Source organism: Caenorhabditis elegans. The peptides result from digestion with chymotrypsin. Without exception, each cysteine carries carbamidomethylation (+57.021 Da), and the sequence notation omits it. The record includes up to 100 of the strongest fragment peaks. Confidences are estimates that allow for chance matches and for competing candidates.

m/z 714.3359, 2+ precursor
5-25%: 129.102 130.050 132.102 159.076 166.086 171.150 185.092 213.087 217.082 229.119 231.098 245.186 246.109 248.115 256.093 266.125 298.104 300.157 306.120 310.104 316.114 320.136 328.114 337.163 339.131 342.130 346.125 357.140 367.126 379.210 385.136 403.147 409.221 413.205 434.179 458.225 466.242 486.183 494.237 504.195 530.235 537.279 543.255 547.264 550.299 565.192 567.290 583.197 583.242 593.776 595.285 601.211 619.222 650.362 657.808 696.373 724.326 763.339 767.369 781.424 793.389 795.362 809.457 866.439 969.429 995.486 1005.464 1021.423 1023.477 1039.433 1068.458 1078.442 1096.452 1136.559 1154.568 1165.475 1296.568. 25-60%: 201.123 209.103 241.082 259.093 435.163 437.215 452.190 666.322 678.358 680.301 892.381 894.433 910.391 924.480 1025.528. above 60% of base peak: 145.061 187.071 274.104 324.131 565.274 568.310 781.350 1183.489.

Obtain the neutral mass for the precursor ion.
1426.657 Da, i.e. (m/z − 1.00728) × 2.

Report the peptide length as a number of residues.
Residues: 13.

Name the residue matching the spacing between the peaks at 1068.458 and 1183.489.
Here the gap is 115.031, a match for aspartate (D) with its residue mass of 115.027.

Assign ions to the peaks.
{"132.102": "y1+", "145.061": "b2+", "245.186": "y2+", "246.109": "a3+", "256.093": "b3-H2O+", "274.104": "b3+", "298.104": "int. GEE-H2O", "300.157": "int. ADI", "316.114": "int. GEE", "324.131": "int. HAD", "328.114": "int. ETD-H2O", "337.163": "int. QHA", "346.125": "int. ETD", "379.210": "int. IQH", "385.136": "b4-H2O+", "403.147": "b4+", "437.215": "int. HADI", "452.190": "int. QHAD", "458.225": "int. TDIQ", "486.183": "b5-H2O+", "494.237": "int. DIQH", "504.195": "b5+", "550.299": "y5-H2O+", "568.310": "y5+", "583.242": "b11-H2O++", "601.211": "b6-H2O+", "619.222": "b6+", "678.358": "y6-H2O+", "696.373": "y6+", "809.457": "y7+", "924.480": "y8+", "1025.528": "y9+", "1068.458": "b10+", "1136.559": "y10-H2O+", "1154.568": "y10+", "1165.475": "b11-H2O+", "1183.489": "b11+", "1296.568": "b12+"}

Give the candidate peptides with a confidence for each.
SGEETDIQHADIL - 99%